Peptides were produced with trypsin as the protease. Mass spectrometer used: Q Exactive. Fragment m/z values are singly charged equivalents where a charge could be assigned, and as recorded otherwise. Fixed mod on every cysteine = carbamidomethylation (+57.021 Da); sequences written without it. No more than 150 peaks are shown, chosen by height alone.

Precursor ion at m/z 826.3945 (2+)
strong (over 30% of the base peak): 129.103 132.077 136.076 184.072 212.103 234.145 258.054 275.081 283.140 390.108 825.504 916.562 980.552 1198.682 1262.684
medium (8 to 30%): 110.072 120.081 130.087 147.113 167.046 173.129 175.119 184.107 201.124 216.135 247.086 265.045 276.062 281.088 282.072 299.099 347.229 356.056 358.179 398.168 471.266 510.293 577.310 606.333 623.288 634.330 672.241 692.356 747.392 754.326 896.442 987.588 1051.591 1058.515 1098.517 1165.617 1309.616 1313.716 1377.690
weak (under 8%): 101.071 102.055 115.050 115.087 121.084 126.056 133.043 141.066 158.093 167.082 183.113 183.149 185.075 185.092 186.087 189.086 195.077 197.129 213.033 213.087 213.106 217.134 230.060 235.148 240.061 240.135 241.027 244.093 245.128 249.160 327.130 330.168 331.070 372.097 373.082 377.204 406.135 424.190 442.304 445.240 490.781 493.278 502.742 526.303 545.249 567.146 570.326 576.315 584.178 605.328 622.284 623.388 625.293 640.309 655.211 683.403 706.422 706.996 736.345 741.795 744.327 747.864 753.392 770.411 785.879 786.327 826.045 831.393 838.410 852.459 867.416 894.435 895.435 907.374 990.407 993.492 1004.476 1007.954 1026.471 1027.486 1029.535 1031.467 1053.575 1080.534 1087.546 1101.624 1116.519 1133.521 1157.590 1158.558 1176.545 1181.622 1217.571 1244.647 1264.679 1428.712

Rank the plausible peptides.
1. NCDPNAPLM(ox)LYISK | high

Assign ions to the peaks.
129.103 y1-H2O
130.087 y1-NH3
133.043 C(cam) immonium
136.076 Y immonium
147.113 y1
158.093 NA-CO internal
173.129 IS-CO internal
183.113 IS-H2O internal
184.107 PN-CO internal
185.092 DP-CO internal
186.087 NA internal
201.124 IS internal
212.103 PN internal
213.087 DP internal
213.106 PN internal 13C
216.135 y2-H2O
234.145 y2
235.148 y2 13C
247.086 a2
258.054 b2-NH3
275.081 b2
283.140 PNA internal
327.130 DPN internal
347.229 y3
358.179 PLM(ox) internal
372.097 b3-H2O
373.082 b3-NH3
390.108 b3
398.168 DPNA internal
424.190 M(ox)LY internal
471.266 PLM(ox)L internal
490.781 y8++
493.278 PNAPL internal
510.293 y4
526.303 y9++
584.178 b5-NH3
634.330 PLM(ox)LY internal
640.309 PNAPLM(ox) internal
655.211 b6-NH3
672.241 b6
753.392 y6-NH3
770.411 y6
980.552 y8
987.588 y9-CH4SO
1051.591 y9
1101.624 y10-CH4SO
1198.682 y11-CH4SO
1262.684 y11
1313.716 y12-CH4SO

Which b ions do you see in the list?
b2, b3 and b6.

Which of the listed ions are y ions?
y1, y2, y3, y4, y6, y8, y9 and y11.

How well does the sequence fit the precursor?
Theoretical m/z = 826.3946, thus error = -0.1 ppm.